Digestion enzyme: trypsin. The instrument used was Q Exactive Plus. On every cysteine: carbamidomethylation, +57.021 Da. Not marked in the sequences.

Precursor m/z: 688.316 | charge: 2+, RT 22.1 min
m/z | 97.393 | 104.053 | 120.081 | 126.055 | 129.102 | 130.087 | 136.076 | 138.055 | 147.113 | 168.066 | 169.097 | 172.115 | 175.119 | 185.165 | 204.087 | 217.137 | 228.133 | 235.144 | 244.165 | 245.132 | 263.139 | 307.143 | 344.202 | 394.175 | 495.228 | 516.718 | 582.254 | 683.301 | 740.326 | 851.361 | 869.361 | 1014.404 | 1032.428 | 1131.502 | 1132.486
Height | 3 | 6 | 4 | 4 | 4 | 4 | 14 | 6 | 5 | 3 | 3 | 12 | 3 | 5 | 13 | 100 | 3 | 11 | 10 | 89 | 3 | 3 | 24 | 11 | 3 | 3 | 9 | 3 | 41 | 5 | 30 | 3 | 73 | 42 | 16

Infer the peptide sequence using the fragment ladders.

The 2+ precursor ion, m/z 688.316, has neutral mass 1374.617 Da.

The y ladder begins at 19.018 (water plus a proton) and is read from the C-terminus:
y1 147.113: +128.095 = K
y2 307.143: +160.030 = C(+57.02)
y3 394.175: +87.032 = S
y4 495.228: +101.053 = T
y5 582.254: +87.026 = S
y6 683.301: +101.047 = T
y7 740.326: +57.025 = G
y8 869.361: +129.035 = E
y9 1032.428: +163.067 = Y
y10 1131.502: +99.074 = V
What remains between the final y ion and the whole peptide (MH+)? 244.12 = tentatively F + P, or L/I + M, order unknown

b series, read from the N-terminus, starting from a proton (1.007):
b2 245.132: +244.125 = tentatively F + P, or L/I + M, order unknown
b3 344.202: +99.070 = V

So far the sequence reads [244.125]VYEGTSTSCK, with masses in place of the unread parts.

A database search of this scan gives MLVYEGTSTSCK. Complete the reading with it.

ML weighs 244.125, for the gap of 244.125.
Calculated mass 1374.616 Da; observed 1374.617 Da.

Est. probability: 99%
Identified fragments: 104.053 = imm(M) | 129.102 = y1-H2O+ | 130.087 = y1-NH3+ | 136.076 = imm(Y) | 147.113 = y1+ | 217.137 = a2+ | 235.144 = internal VY-CO | 245.132 = b2+ | 263.139 = internal VY | 307.143 = y2+ | 344.202 = b3+ | 394.175 = y3+ | 495.228 = y4+ | 516.718 = y9++ | 582.254 = y5+ | 683.301 = y6+ | 740.326 = y7+ | 851.361 = y8-H2O+ | 869.361 = y8+ | 1032.428 = y9+ | 1131.502 = y10+